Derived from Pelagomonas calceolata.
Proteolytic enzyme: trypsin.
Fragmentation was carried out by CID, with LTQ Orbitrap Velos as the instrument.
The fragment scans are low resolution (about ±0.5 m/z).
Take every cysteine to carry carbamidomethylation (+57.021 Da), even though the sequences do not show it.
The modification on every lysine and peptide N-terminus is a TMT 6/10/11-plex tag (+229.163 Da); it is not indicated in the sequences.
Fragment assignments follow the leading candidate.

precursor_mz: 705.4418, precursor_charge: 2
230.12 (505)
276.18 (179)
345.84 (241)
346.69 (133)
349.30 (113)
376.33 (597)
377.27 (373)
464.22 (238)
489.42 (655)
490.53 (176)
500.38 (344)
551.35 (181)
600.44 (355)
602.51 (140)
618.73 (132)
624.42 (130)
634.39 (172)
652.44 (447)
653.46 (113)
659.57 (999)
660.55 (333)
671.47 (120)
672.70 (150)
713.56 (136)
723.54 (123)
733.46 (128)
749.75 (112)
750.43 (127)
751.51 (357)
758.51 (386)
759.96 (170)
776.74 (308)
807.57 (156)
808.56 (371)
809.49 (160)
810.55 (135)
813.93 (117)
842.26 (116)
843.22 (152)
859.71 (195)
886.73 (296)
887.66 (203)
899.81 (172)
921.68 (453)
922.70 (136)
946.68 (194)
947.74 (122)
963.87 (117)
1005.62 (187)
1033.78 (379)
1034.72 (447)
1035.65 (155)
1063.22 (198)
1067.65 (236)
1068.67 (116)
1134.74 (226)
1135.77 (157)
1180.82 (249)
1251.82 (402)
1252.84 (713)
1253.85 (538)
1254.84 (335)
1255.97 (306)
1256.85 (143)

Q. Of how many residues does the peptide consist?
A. 9 residues long.

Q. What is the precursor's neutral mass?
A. 1408.869 Da, from (m/z − 1.00728) × 2.

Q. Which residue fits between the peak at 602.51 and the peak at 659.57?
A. The two peaks differ by 57.06; this matches glycine (G), residue mass 57.02.

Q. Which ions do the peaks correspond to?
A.
ion	m/z
a1	349.30
y1	376.33
b2	464.22
y2	489.42
y2 M+1	490.53
b3	551.35
y3	602.51
a4	624.42
b4-H2O	634.39
b4	652.44
b4 M+1	653.46
y4	659.57
y4 M+1	660.55
a5	723.54
b5-H2O	733.46
b5	751.51
y5	758.51
b6	808.56
b6 M+1	809.49
y6	859.71
b7	921.68
b7 M+1	922.70
y7	946.68
y7 M+1	947.74
y8	1033.78
b8	1034.72
b8 M+1	1035.65

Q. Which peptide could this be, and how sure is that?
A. FSSTVGILK
ID confidence: 99%
Also possible: nothing close